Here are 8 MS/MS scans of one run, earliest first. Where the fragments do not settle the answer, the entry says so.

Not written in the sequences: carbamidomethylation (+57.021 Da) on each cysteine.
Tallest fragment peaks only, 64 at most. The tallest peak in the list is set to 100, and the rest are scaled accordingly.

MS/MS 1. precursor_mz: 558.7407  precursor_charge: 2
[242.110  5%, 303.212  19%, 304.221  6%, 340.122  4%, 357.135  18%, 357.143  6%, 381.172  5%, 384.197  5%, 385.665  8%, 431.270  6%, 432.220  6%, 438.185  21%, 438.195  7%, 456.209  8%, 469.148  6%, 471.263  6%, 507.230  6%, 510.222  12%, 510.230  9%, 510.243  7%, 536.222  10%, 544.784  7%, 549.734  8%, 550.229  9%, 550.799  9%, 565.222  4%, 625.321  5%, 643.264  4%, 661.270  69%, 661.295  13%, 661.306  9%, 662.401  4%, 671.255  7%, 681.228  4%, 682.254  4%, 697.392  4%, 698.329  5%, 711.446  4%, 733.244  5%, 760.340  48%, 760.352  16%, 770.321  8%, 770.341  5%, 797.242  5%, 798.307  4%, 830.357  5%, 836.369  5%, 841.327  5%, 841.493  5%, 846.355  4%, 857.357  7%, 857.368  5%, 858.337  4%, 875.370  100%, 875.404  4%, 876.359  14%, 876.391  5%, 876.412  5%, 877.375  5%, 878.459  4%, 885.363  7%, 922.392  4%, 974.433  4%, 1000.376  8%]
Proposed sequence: GPSDATGLY(ph)R (0.60)
Ions assigned: 760.340 = y6, 875.370 = y7 +D, 438.185 = y7++, 242.110 = b3 +GPS, 357.143 = b4 +D, 857.357 = y7-H2O, 858.337 = y7-NH3, 549.734 = p-H2O++, 550.229 = p-NH3++

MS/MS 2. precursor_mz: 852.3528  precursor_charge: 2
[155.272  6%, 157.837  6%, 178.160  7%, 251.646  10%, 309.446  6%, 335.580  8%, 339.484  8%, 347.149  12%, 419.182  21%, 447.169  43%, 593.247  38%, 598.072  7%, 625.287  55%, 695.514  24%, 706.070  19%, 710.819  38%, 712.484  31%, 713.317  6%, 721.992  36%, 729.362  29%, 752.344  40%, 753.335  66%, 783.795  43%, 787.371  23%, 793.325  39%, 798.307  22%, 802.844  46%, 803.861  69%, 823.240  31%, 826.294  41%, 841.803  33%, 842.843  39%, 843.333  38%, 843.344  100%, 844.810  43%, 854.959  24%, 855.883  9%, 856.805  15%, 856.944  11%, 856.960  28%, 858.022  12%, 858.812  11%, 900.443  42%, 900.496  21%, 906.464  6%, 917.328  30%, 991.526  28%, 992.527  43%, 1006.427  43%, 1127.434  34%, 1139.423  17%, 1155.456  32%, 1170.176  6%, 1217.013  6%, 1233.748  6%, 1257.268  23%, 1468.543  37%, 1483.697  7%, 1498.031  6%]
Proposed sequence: TSEENY(ph)LTHSDTAR (0.90)
Share of listed intensity explained: 22%; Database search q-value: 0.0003; Taxon: Homo sapiens; Order not shown by the fragments: T1-E4, N5-Y6, T8-H9, S10-R14
Ions assigned: 787.371 = y7, 900.443 = y8 +L, 447.169 = b4, 917.328 = b7 +NY(ph)L, 1155.456 = b9 +TH, 793.325 = y13-NH3++, 1127.434 = a9, 843.344 = p-H2O++

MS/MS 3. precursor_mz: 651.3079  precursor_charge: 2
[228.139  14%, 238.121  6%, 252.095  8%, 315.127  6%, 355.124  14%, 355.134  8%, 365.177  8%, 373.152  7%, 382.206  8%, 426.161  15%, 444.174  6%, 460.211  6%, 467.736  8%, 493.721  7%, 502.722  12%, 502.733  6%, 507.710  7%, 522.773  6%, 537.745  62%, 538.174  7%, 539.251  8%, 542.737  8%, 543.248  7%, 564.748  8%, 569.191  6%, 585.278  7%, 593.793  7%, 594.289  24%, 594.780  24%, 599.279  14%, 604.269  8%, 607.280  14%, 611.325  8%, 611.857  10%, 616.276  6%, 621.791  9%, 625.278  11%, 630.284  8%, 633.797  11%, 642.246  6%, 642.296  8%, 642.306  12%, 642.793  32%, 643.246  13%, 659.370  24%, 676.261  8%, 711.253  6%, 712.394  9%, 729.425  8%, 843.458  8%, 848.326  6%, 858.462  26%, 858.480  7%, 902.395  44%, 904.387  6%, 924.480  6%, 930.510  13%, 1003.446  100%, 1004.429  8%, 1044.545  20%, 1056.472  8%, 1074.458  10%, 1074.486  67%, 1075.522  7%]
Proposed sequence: NLATY(ph)CRPVK (0.99)
Share of listed intensity explained: 47%; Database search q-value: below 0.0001; Taxon: Homo sapiens; Order not shown by the fragments: C6-K10
Ions assigned: 659.370 = y5, 902.395 = y6 +Y(ph), 1003.446 = y7 +T, 1074.486 = y8 +A, 537.745 = y8++, 594.289 = y9++ +L, 228.139 = b2 +NL, 643.246 = b5 +ATY(ph), 1056.472 = y8-H2O, 585.278 = y9-H2O++, 382.206 = b4-H2O, 642.306 = p-H2O++, 642.793 = p-NH3++

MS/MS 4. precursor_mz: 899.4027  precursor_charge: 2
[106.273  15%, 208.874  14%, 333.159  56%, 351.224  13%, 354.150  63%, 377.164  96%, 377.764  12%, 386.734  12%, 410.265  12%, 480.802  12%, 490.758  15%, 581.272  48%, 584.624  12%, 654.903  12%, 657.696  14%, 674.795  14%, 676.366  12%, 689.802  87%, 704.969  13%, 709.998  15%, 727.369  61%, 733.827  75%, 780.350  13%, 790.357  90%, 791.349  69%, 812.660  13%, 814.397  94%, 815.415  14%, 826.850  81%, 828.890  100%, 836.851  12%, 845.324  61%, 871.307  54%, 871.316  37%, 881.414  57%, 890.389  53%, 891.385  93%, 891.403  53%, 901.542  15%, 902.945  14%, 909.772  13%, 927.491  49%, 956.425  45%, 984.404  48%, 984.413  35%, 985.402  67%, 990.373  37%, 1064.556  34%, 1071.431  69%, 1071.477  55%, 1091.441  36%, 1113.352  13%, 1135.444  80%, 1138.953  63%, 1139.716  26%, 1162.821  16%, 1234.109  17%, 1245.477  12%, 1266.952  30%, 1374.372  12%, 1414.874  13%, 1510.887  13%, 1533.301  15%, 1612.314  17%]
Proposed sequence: AFNSY(ph)AHLSHSQDIK (0.99)
Share of listed intensity explained: 28%; Taxon: Homo sapiens; Order not shown by the fragments: A1-F2, Y5-A6, H10-K15
Ions assigned: 727.369 = y6, 814.397 = y7 +S, 927.491 = y8 +L, 1064.556 = y9 +H, 689.802 = y11++ +Y(ph)A, 790.357 = y13++ +NS, 333.159 = b3 +AFN, 871.316 = b7, 984.404 = b8 +L, 1071.431 = b9 +S, 890.389 = p-H2O++

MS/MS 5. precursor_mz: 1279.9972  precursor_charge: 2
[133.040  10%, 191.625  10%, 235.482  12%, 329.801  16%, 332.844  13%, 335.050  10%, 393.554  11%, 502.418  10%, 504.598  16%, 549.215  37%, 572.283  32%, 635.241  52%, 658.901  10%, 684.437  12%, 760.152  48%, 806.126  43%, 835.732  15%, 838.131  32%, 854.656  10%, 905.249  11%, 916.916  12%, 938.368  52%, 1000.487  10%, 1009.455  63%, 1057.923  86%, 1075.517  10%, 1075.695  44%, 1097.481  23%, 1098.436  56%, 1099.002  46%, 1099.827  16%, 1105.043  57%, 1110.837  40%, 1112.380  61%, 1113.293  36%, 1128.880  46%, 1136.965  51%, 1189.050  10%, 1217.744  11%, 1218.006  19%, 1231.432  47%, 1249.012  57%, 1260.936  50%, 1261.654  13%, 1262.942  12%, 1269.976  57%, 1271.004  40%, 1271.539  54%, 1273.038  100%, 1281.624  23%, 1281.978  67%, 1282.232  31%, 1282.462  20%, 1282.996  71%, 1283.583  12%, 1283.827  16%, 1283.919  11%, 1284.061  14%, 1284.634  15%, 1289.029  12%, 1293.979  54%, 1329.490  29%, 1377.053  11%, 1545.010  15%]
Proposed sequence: (pyro)-QDHPSSM(ox)GVY(ph)GQESGGFSGPGENR (0.45); alternatively (pyro)-QDHPSSM(ox)GVYGQES(ph)GGFSGPGENR (0.05); alternatively (pyro)-QDHPSSM(ox)GVYGQESGGFS(ph)GPGENR (0.05)
The fragments leave the site open.
Ions assigned, assuming the first: 572.283 = y5, 1098.436 = y21++, 635.241 = b6, 938.368 = b9 +M(ox)GV, 1271.004 = p-H2O++

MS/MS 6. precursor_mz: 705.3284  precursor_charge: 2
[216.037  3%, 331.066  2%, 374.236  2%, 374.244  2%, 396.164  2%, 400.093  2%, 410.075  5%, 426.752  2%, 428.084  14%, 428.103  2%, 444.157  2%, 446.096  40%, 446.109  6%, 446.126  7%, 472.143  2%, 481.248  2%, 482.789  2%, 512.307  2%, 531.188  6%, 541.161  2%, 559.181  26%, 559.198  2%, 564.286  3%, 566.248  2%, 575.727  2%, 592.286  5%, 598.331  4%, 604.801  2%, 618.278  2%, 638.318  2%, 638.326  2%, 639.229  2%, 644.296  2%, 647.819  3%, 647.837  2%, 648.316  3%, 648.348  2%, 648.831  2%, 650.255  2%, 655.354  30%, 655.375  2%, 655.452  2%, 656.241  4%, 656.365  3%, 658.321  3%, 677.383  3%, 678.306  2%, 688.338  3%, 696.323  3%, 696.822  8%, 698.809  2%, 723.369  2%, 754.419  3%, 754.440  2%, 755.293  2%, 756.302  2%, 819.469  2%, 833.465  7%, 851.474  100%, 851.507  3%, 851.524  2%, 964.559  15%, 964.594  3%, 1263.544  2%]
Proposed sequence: DSY(ph)LPVGSHNLK (0.99)
Share of listed intensity explained: 75%; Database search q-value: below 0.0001; Taxon: Homo sapiens; Order not shown by the fragments: S2-Y3, S8-H9
Ions assigned: 374.244 = y3 +NLK, 598.331 = y5 +SH, 655.354 = y6 +G, 754.419 = y7 +V, 851.474 = y8 +P, 964.559 = y9 +L, 482.789 = y9++, 647.819 = y11++ +SY(ph), 446.096 = b3 +DSY(ph), 559.181 = b4 +L, 656.241 = b5 +P, 755.293 = b6 +V, 575.727 = b10++, 1263.544 = b11 +L, 638.326 = y6-NH3, 833.465 = y8-H2O, 428.084 = b3-H2O, 541.161 = b4-H2O, 531.188 = a4, 696.323 = p-H2O++, 696.822 = p-NH3++, 396.164 = internal-GSHN, 444.157 = internal-SY(ph)L, 592.286 = internal-PVGSHN, 648.316 = y11++ isotope

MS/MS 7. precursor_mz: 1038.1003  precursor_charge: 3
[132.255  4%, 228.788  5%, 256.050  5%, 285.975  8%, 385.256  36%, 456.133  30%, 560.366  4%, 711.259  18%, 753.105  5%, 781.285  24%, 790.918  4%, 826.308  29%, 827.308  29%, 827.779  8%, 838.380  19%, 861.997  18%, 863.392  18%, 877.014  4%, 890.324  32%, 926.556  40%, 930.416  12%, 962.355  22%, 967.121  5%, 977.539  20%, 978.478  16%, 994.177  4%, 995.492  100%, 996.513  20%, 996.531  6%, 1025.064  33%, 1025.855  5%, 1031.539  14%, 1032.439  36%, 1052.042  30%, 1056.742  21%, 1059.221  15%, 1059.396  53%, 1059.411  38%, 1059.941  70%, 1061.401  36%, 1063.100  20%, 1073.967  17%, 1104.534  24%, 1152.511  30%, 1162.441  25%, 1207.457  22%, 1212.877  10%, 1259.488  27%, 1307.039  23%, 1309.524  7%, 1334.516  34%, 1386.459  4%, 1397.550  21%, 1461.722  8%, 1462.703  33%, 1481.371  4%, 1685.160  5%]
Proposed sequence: QAQVATGGGPGAPPGSQPDY(ph)SAAWAEY(ph)YR (0.35); alternatively QAQVATGGGPGAPPGSQPDY(ph)SAAWAEYY(ph)R (0.25)
The fragments leave the site open.
Ions assigned, assuming the first: 781.285 = y5, 826.308 = y12++, 890.324 = y13++ +Q, 962.355 = y15++ +GS, 1059.411 = y17++ +PP, 995.492 = b12, 1461.722 = b17, 711.259 = y10-H2O++, 1334.516 = y25-H2O++, 978.478 = b12-NH3, 1032.439 = p-NH3+++

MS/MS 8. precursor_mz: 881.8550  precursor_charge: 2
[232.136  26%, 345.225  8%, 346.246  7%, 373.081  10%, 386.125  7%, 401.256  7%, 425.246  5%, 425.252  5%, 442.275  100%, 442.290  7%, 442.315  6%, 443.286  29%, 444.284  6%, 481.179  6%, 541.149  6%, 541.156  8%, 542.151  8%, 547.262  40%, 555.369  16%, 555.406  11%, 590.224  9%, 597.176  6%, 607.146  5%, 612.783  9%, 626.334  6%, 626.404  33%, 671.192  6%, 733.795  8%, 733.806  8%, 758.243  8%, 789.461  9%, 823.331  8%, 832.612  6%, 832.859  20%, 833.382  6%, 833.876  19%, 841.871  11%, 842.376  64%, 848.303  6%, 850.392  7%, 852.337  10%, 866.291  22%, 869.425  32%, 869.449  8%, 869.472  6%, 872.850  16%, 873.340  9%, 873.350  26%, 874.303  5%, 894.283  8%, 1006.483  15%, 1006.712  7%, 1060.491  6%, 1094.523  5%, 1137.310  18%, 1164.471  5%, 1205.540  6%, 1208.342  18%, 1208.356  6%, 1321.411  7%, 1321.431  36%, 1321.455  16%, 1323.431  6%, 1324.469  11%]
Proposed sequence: (pyro)-QWY(ph)ESHY(ph)ALPLGR (0.99)
Share of listed intensity explained: 54%; Taxon: Homo sapiens; Order not shown by the fragments: Q1-Y3, G12-R13
Ions assigned: 232.136 = y2 +GR, 345.225 = y3 +L, 442.275 = y4 +P, 555.369 = y5 +L, 626.404 = y6 +A, 869.425 = y7 +Y(ph), 1006.483 = y8 +H, 547.262 = y9++ +S, 541.149 = b3 +(pyro)-QWY(ph), 894.283 = b6 +ESH, 1137.310 = b7 +Y(ph), 1208.342 = b8 +A, 1321.431 = b9 +L, 425.252 = y4-NH3, 1205.540 = y10-NH3, 866.291 = a6, 832.859 = p-H3PO4++, 872.850 = p-H2O++, 873.340 = p-NH3++, 373.081 = internal-Y(ph)E, 873.350 = p-H2O++ isotope

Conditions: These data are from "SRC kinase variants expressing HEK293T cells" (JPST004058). This one is from Homo sapiens. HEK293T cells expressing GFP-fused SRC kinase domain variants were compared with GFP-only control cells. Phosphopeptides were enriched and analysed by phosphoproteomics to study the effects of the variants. Conditions of this sample: strain: HEK293T; material: cell lysate; extract: TiO2 phosphopeptide enrichment. The digestion used trypsin.